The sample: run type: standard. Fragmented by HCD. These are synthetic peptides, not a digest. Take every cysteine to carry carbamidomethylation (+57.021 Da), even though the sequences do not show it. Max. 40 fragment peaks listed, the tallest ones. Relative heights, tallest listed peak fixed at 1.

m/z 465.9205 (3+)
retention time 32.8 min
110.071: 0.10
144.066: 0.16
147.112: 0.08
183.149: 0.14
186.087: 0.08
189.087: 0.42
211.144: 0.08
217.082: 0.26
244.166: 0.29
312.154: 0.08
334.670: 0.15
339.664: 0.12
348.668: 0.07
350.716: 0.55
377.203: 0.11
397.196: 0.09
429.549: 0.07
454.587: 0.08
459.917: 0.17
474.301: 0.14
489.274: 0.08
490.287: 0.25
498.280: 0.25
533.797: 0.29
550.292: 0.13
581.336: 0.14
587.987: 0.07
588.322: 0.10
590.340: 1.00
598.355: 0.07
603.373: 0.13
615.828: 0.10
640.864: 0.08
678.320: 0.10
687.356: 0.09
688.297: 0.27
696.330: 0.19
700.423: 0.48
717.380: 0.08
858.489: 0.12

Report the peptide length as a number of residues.
13 residues.

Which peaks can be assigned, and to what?
m/z 147.112: y1
m/z 377.203: y3
m/z 490.287: y4
m/z 603.373: y5
m/z 700.423: y6
m/z 350.716: y6(2+)
m/z 858.489: y8
m/z 498.280: y9(2+)
m/z 533.797: y10(2+)
m/z 590.340: y11(2+)
m/z 640.864: y12(2+)
m/z 217.082: b2
m/z 696.330: b7
m/z 348.668: b7(2+)
m/z 397.196: b8(2+)
m/z 489.274: y9-H2O(2+)
m/z 581.336: y11-H2O(2+)
m/z 312.154: b3-H2O
m/z 678.320: b7-H2O
m/z 339.664: b7-H2O(2+)
m/z 189.087: a2
m/z 459.917: prec-H2O(3+)
m/z 183.149: PL-CO internal
m/z 211.144: PL internal
m/z 110.071: H immonium

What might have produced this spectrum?
DTLAHSAPLLTEK (99%)